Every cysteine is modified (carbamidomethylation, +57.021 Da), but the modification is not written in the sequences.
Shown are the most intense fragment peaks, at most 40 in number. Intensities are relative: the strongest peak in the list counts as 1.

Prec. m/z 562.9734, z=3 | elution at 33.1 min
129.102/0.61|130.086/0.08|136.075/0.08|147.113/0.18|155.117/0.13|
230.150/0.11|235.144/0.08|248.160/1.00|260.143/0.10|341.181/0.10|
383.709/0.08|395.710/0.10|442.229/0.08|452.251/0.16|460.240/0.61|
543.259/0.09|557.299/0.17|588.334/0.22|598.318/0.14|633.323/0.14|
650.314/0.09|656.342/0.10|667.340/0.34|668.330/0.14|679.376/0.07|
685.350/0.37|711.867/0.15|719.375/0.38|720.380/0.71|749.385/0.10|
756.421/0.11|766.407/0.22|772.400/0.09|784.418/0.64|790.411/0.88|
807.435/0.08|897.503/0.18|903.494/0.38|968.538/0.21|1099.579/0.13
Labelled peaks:
* 248.160 = y2
* 790.411 = y7
* 720.380 = b14++
* 784.418 = b8
* 460.240 = y4
* 129.102 = y1-H2O
* 719.375 = y6
* 903.494 = y8
* 685.350 = b7
* 667.340 = b7-H2O
* 588.334 = y5
* 766.407 = b8-H2O
* 968.538 = b10
* 897.503 = b9
* 147.113 = y1
* 557.299 = parent-NH3+++
* 452.251 = y8++
* 711.867 = b14-NH3++
* 668.330 = b7-NH3
* 598.318 = b6
* 1099.579 = b11
* 155.117 = b1
* 230.150 = y2-H2O
* 756.421 = a8
* 395.710 = y7++
* 260.143 = internal-MK
* 341.181 = internal-KPD
* 772.400 = y7-H2O
* 442.229 = y4-H2O
* 130.086 = y1-NH3
* 383.709 = b8-H2O++
Match: [+26.0157]-KGDLTGSVLAMKPDTK
Posterior probability: 0.85
Not ruled out: something else [0.15]
Mods: an acetaldehyde adduct on the N-terminus | Calculated mass: 1685.9022 Da | Mass error: -2.3 ppm | Matched intensity: 91% | Cleavages seen: 10 of 15 | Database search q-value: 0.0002 | Residues the ladder does not order: G2-G6, P13-D14

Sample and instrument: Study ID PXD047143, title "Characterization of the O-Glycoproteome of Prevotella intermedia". Species sampled: Prevotella intermedia ATCC 25611 = DSM 20706. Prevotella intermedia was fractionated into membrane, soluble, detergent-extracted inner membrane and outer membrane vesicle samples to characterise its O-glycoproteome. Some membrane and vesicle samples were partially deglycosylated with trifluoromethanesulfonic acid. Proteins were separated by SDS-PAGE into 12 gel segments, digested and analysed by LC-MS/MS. Recorded for this sample: strain: ATCC 25611. Proteins were proteolysed with trypsin. The mass spectrometer was Orbitrap Fusion Lumos.